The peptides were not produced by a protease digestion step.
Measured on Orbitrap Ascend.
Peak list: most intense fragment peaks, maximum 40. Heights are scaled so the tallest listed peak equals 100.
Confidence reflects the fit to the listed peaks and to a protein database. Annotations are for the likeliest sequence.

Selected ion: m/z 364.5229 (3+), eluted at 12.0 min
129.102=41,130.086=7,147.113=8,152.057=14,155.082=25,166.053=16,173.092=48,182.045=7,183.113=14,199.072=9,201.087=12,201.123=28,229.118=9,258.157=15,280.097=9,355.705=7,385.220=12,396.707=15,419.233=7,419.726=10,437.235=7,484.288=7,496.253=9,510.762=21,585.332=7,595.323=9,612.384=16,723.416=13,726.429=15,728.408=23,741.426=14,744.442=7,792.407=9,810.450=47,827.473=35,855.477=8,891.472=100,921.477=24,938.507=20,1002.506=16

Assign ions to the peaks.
{"166.05": "y(1)", "173.09": "a(2)", "201.09": "b(2)", "280.10": "y(2)", "385.22": "int(VER)", "396.71": "y(6)^2", "437.24": "y(7)-H2O^2", "484.29": "int(VERV)", "510.76": "y(8)^2", "728.41": "y(6)-CH4SO", "792.41": "y(6)", "827.47": "y(7)-CH4SO", "891.47": "y(7)", "1002.51": "y(8)-H2O"}

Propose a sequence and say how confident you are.
1. AEVERVKNM(ox) | 0.99

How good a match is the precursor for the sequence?
The calculated m/z equals 364.5220; accordingly, the error equals +2.5 ppm.

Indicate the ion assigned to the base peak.
The peak at m/z 891.472 is y(7): the last 7 residues (VERVKNM), charge 1+.

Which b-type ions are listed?
b2.